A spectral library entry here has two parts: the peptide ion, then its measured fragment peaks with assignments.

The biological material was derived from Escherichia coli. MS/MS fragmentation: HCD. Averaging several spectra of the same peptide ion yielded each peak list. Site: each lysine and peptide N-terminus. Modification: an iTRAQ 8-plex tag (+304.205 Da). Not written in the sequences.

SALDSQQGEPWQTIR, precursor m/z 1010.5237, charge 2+
<peaks>
139.087	19.9
141.103	18.5
143.100	28.1
145.100	26.6
145.111	20.4
147.109	28.6
149.117	20.9
163.111	18.1
166.102	19.0
175.120	64.0 y1
201.184	85.8
203.184	26.2
205.191	28.9
219.194	51.3
223.202	17.2
284.140	17.6 int. PW
305.210	23.0 tag ion
362.233	24.0
374.232	38.4
392.242	65.8 b1
412.199	19.8 int. PWQ
435.285	19.8 a2
445.270	16.0 b2-H2O
451.319	21.1
463.280	52.7 b2
548.372	19.1 a3
576.365	31.6 b3
691.392	68.5 b4
783.418	16.6 y6-NH3
800.443	100.0 y6
986.507	31.3 y8
1002.019	25.7 parent-NH3++
1220.611	41.1 b9
1329.660	78.0 y11
1444.685	27.5 y12
1445.688	28.1 y12 iso1
1557.761	22.4 y13
1558.765	23.5 y13 iso1
1628.801	27.6 y14
1715.842	92.6 b13-NH3
</peaks>
Chance of being right: 99%

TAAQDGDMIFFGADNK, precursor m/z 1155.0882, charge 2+
<peaks>
139.088	25.4
141.094	22.2
141.104	14.3
143.102	34.9
145.102	36.1
145.111	27.7
147.110	30.3
149.118	29.7
163.112	13.5
201.185	100.0
203.185	37.0
205.192	38.4
219.195	64.5
221.196	19.8
223.203	23.0
259.093	21.0
305.212	37.4 tag ion
330.150	12.2
362.234	26.1
388.249	48.6
406.260	58.3 b1
449.303	12.7 a2
451.319	41.6 y1
459.287	24.0 b2-H2O
477.299	70.4 b2
520.343	12.2 a3
548.336	61.8 b3
565.363	88.6 y2
676.396	30.5 b4
680.393	21.1 y3
791.425	65.7 b5
808.452	34.2 y5
955.523	25.8 y6
963.474	78.4 b7
1094.515	54.6 b8
1102.589	26.0 y7
1207.604	40.6 b9
1354.671	19.4 b10
2005.003	14.8
2005.984	19.8
</peaks>
Chance of being right: 99%